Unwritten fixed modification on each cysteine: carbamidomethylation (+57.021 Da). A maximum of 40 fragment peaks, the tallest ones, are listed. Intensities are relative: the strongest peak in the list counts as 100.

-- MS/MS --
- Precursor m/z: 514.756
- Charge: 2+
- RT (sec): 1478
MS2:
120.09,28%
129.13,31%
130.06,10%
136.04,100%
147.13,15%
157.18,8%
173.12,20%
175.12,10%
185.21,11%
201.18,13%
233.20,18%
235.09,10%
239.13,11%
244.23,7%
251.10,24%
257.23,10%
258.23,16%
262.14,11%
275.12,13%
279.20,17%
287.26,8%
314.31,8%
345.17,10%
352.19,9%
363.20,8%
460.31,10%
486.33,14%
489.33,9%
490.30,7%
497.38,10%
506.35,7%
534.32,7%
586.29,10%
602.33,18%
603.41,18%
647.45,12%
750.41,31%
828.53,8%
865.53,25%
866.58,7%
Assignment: YDFNTIQK
Confidence: 99%
Calculated mass: 1027.4975 Da; Bonds covered: 6 of 7; Source protein: PTS system mannitol-specific EIICBA component (mtlA, P57635); Precursor neutral mass: 1027.497 Da; Order not shown by the fragments: T5-I6
Explained peaks: y1 at 147.13, y2 at 275.12, y4 at 489.33, y5 at 603.41, y6 at 750.41, y7 at 865.53, b2 at 279.20, y1-18 at 129.13, y2-18 at 257.23, y2-17 at 258.23, a2 at 251.10, immonium F at 120.09, y7 isotope at 866.58

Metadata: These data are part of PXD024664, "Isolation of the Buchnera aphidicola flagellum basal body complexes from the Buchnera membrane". The sample is from Buchnera aphidicola str. APS (Acyrthosiphon pisum). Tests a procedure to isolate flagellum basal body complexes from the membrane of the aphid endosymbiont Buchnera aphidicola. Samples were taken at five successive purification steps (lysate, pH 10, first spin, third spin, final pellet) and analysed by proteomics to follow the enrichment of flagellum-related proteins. Sample details: strain: APS (symbiont of Acyrthosiphon pisum); material: Buchnera cells isolated from pea aphids; host: Acyrthosiphon pisum line LSR1, 4th instar. Proteins were cut into peptides with trypsin. Instrument: Orbitrap Fusion. Fragments were measured at unit resolution, so match them within 0.5 m/z.